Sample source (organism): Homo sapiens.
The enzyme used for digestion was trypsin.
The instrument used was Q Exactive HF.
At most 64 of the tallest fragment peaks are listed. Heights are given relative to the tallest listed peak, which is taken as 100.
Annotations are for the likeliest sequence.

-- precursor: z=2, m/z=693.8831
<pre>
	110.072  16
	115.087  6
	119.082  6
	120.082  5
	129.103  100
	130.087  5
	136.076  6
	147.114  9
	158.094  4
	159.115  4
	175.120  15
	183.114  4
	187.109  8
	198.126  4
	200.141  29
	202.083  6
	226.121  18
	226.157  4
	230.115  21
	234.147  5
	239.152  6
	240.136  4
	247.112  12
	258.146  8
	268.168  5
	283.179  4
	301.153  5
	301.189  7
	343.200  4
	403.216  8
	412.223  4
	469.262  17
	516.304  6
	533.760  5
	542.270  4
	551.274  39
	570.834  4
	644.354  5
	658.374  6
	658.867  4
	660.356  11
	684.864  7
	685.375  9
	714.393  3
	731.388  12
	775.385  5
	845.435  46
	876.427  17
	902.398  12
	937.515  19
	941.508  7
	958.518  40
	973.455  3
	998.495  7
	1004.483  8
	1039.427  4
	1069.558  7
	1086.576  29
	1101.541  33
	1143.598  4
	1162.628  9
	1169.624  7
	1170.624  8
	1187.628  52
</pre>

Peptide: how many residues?
Residue count: 12.

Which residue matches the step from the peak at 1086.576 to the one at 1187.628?
The peaks are 101.052 apart, matching threonine (T) with residue mass 101.048.

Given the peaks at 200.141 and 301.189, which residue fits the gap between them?
The peaks are 101.048 apart, matching threonine (T) with residue mass 101.048.

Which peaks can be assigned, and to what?
b2-NH3 = 183.114; b2 = 200.141; y2 = 247.112; b3-H2O = 283.179; b3 = 301.189; int(TQI) = 343.200; y3 = 403.216; b4-NH3 = 412.223; y4 = 516.304; b10++ = 570.834; y5 = 644.354; y11++ = 658.374; precursor-NH3++ = 685.375; y6 = 731.388; y7 = 845.435; y8-NH3 = 941.508; y8 = 958.518; y9-NH3 = 1069.558; y9 = 1086.576; y10-H2O = 1169.624; y10-H2O iso1 = 1170.624; y10 = 1187.628

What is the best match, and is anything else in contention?
AKTQINSQLRPM [secure]

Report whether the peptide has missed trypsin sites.
The sequence shows 1: after K2.

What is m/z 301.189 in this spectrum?
The signal at m/z 301.189 corresponds to b3, namely the first 3 residues (AKT), charge 1+.

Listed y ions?
y2, y3, y4, y5, y6, y7, y8, y9, y10 and y11.

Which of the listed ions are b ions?
b2, b3 and b10.